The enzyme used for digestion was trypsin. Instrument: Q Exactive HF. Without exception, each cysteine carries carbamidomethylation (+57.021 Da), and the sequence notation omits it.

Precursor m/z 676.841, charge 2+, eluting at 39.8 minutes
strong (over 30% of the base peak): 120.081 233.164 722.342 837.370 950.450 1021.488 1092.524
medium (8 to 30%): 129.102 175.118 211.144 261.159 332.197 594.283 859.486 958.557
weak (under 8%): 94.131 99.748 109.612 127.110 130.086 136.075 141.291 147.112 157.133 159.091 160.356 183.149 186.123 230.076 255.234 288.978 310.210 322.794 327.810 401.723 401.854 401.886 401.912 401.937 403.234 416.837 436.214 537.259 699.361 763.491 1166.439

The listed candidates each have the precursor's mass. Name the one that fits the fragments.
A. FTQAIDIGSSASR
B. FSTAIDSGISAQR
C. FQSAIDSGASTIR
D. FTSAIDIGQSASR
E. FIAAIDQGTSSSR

E, i.e. FIAAIDQGTSSSR. Match counts for b and y ions: 1 for A, 2 for B, 1 for C, 1 for D and 12 for E.

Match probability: 99%
Marked peaks:
y11 1092.524
y7 722.342
y8 837.370
a2 233.164
y10 1021.488
immonium F 120.081
y9 950.450
b2 261.159
y6 594.283
b3 332.197
y1 175.118
y4 436.214
b4 403.234
y5 537.259